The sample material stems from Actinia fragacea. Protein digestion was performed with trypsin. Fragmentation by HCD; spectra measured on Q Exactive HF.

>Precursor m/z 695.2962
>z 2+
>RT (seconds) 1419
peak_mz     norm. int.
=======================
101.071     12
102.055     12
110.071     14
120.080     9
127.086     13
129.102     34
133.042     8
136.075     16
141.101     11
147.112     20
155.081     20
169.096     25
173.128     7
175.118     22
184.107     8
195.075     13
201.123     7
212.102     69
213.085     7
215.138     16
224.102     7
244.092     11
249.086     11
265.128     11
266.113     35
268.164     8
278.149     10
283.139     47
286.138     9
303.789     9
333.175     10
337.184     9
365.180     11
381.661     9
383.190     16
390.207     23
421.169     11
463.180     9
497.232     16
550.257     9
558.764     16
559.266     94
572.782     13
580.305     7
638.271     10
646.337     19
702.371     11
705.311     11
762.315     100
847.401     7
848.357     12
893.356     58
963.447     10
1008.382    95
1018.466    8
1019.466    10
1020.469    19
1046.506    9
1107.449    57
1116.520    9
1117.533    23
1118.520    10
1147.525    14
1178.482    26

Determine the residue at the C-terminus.
Arginine (R).

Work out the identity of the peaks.
y1 +R	175.118
y3 +SQ	390.207
y6 +PC[Carbamidomethyl]D	762.315
y6++	381.661
y7 +M	893.356
y8 +D	1008.382
y9 +V	1107.449
y10 +A	1178.482
y11++ +P	638.271
b2 +NP	212.102
b3 +A	283.139
b5 +VD	497.232
b2-NH3	195.075
b3-H2O	265.128
b3-NH3	266.113
b4-NH3	365.180
a2	184.107
internal PA-CO	141.101
internal PA	169.096
internal PAV	268.164
internal AVD	286.138
internal PAVD	383.190
imm(Q)	101.071
imm(C(cam))	133.042

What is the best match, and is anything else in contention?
{"NPAVDMPC[Carbamidomethyl]DSQR": "secure, 99%"}

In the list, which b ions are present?
b2, b3 and b5.

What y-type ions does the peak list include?
y1, y3, y6, y7, y8, y9, y10 and y11.

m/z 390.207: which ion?
m/z 390.207 corresponds to y3, i.e. the last 3 residues (SQR), charge 1+.